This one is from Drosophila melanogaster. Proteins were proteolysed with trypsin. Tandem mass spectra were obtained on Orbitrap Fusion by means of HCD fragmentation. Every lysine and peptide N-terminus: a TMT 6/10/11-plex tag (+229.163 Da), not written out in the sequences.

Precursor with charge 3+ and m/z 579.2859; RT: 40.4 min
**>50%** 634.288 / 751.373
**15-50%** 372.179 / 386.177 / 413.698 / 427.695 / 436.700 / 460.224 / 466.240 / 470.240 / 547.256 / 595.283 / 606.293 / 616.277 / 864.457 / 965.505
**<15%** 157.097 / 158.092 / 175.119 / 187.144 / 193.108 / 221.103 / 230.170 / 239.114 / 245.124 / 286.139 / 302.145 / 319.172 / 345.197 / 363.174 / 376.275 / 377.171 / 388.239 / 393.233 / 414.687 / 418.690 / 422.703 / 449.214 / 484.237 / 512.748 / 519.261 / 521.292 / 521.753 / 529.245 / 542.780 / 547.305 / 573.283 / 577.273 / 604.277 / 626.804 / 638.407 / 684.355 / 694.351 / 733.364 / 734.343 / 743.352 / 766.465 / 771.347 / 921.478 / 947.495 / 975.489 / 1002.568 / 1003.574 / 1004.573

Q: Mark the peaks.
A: 175.119 [y1 +R] | 319.172 [y3 +GS] | 466.240 [y4 +F] | 595.283 [y5 +E] | 694.351 [y6 +V] | 751.373 [y7 +G] | 864.457 [y8 +I] | 965.505 [y9 +T] | 345.197 [b1 +D] | 460.224 [b2 +D] | 547.256 [b3 +S] | 634.288 [b4 +S] | 771.347 [b5 +H] | 386.177 [b5 2+] | 436.700 [b6 2+ +T] | 521.753 [b8 2+ +IG] | 158.092 [y1-NH3] | 245.124 [y2-NH3] | 302.145 [y3-NH3] | 449.214 [y4-NH3] | 577.273 [y5-H2O] | 733.364 [y7-H2O] | 734.343 [y7-NH3] | 947.495 [y9-H2O] | 542.780 [y10-H2O 2+] | 529.245 [b3-H2O] | 616.277 [b4-H2O] | 377.171 [b5-H2O 2+] | 427.695 [b6-H2O 2+] | 484.237 [b7-H2O 2+] | 512.748 [b8-H2O 2+] | 626.804 [b10-H2O 2+] | 519.261 [a3] | 606.293 [a4] | 743.352 [a5] | 573.283 [p-H2O 3+] | 157.097 [int. GV] | 221.103 [int. HT-H2O] | 239.114 [int. HT] | 286.139 [int. GVE] | 230.170 [tag ion]

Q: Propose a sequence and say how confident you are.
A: {"DDSSHTIGVEFGSR": "99%"}

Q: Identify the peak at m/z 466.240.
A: For m/z 466.240, the assignment is y4: the last 4 residues (FGSR), charge 1+.

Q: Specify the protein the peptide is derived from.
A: small monomeric GTPase (Rab4-RB, B5RJE3), residues 79 to 92; number of other genes with the same peptide: 1.

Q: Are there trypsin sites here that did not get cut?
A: None present.